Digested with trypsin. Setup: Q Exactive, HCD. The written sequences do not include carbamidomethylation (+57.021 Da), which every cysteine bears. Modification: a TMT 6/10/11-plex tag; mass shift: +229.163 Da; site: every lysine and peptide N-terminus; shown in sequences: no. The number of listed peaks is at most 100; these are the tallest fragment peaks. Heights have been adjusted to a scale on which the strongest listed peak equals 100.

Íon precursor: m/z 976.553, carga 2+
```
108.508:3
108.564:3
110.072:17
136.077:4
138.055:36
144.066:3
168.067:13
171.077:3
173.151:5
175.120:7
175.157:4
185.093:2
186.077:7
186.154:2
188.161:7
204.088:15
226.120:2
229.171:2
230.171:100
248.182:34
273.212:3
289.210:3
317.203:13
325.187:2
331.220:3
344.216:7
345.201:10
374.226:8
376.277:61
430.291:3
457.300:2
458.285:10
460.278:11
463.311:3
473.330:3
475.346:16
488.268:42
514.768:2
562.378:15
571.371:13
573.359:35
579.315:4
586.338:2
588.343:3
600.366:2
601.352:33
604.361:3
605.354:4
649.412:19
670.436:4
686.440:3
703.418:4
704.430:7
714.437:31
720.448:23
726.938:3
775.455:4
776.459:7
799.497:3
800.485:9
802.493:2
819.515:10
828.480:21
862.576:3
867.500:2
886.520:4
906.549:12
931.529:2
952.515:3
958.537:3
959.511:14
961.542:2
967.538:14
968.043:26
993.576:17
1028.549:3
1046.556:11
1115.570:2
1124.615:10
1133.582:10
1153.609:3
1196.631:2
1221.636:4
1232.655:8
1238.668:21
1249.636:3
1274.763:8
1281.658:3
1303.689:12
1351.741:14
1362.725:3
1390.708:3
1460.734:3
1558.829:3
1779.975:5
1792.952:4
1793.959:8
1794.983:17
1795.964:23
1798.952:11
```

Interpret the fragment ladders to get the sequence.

Taking the precursor at m/z 976.553 with its charge of 2+, we get a neutral mass of 1951.091 Da.

y ladder from the C-terminus, baseline water + proton = 19.018:
y1 376.277: +357.259 = K(+229.16)
y2 475.346: +99.069 = V
y3 562.378: +87.032 = S
y4 649.412: +87.034 = S
y5 720.448: +71.036 = A
y6 819.515: +99.067 = V
y7 906.549: +87.034 = S
y8 993.576: +87.027 = S
y9 1124.615: +131.039 = M
y10 1238.668: +114.053 = N
y11 1351.741: +113.073 = L/I
What remains between the final y ion and the whole peptide (MH+)? 600.36 = residues left unassigned

b ladder, starting at 1.007 for a proton, read from the N-terminus:
b1 317.203: +316.196 = S with the terminal +229.16
b2 374.226: +57.023 = G
b3 488.268: +114.042 = N
b4 601.352: +113.084 = L/I
b5 714.437: +113.085 = L/I
b6 828.480: +114.043 = N
b8 1046.556: +218.076 = possibly A + M(+15.99), or M + S (order not shown)
b9 1133.582: +87.026 = S
b10 1232.655: +99.073 = V
b11 1303.689: +71.034 = A

SGNIINMSSVASSVK, calculated mass 1951.081 Da, is the peptide that was matched. Note that the steps do not separate L from I.

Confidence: 0.99
Identified fragments: 376.277 y1 | 475.346 y2 | 562.378 y3 | 649.412 y4 | 720.448 y5 | 819.515 y6 | 906.549 y7 | 993.576 y8 | 1124.615 y9 | 1238.668 y10 | 1351.741 y11 | 317.203 b1 | 374.226 b2 | 488.268 b3 | 601.352 b4 | 714.437 b5 | 828.480 b6 | 1046.556 b8 | 1133.582 b9 | 1232.655 b10 | 1303.689 b11 | 703.418 y5-NH3 | 802.493 y6-NH3 | 1221.636 y10-NH3 | 1028.549 b8-H2O | 1115.570 b9-H2O | 1460.734 b13-NH3 | 289.210 a1 | 460.278 a3 | 573.359 a4 | 686.440 a5 | 800.485 a6 | 967.538 prec-H2O++ | 968.043 prec-NH3++ | 230.171 cleaved tag